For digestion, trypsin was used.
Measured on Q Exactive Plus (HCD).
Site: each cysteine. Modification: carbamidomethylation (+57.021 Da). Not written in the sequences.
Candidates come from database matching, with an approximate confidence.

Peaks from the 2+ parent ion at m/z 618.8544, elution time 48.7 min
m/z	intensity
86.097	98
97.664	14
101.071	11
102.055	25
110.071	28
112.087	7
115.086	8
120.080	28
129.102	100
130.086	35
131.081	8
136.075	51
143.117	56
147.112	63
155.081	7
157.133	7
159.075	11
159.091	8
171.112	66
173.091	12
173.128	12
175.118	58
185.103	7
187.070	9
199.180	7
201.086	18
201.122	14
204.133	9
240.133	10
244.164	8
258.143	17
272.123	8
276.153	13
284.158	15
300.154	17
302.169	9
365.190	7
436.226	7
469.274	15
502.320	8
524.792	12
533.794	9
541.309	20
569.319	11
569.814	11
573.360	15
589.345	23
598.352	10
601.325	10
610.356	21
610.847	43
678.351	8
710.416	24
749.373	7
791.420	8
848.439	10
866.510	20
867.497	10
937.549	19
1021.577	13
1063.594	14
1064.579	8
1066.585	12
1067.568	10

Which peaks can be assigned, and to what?
147.112 y1 +K | 276.153 y2 +E | 502.320 y4 +LI | 573.360 y5 +A | 710.416 y6 +H | 866.510 y8 +GV | 937.549 y9 +A | 469.274 y9 2+ | 1066.585 y10 +E | 533.794 y10 2+ | 569.319 y11 2+ +A | 171.112 b2 +VA | 300.154 b3 +E | 129.102 y1-H2O | 130.086 y1-NH3 | 258.143 y2-H2O | 524.792 y10-H2O 2+ | 143.117 a2 | 173.091 AE-CO internal | 201.086 AE internal | 272.123 AEA internal | 365.190 AGVH internal | 86.097 L/I immonium | 102.055 E immonium | 110.071 H immonium

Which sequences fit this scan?
VAEAGVHALIEK 0.90